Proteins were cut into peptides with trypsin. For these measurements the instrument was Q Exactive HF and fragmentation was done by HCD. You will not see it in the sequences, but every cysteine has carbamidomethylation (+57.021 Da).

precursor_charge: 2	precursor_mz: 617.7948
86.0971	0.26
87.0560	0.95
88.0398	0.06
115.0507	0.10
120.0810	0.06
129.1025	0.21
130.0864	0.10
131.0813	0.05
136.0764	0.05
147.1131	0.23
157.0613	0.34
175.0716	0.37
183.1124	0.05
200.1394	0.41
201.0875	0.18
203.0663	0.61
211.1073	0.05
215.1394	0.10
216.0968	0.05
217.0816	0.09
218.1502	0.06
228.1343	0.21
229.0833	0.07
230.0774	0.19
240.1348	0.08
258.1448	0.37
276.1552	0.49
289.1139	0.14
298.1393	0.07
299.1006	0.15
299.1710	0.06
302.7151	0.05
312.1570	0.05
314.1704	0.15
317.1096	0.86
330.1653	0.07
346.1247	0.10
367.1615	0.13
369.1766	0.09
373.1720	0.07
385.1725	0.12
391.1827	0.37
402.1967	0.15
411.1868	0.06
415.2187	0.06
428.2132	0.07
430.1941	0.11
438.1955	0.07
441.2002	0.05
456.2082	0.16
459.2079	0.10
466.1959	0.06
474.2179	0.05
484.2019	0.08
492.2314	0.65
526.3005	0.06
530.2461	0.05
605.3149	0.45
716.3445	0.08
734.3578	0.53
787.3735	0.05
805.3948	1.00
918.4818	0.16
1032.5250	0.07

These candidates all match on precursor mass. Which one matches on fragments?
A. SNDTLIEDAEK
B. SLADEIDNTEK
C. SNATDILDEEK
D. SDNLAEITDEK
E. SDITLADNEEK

The peptide is SDNLAEITDEK (D).

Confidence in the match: 99%
Identified fragments: immonium L/I (86.0971), immonium N (87.0560), immonium D (88.0398), y1-H2O (129.1025), y1-NH3 (130.0864), y1 (147.1131), a2 (175.0716), NL-CO internal (200.1394), AE internal (201.0875), b2 (203.0663), IT internal (215.1394), TD internal (217.0816), NL internal (228.1343), DN internal (230.0774), y2-H2O (258.1448), y2 (276.1552), a3 (289.1139), b3-H2O (299.1006), NLA internal (299.1710), ITD-H2O internal (312.1570), LAE internal (314.1704), b3 (317.1096), ITD internal (330.1653), TDE internal (346.1247), y3-H2O (373.1720), y3 (391.1827), a4 (402.1967), AEIT internal (415.2187), NLAE internal (428.2132), b4 (430.1941), EITD internal (459.2079), y4-H2O (474.2179), b5-NH3 (484.2019), y4 (492.2314), y5 (605.3149), y6-H2O (716.3445), y6 (734.3578), y7 (805.3948), y8 (918.4818), y9 (1032.5250)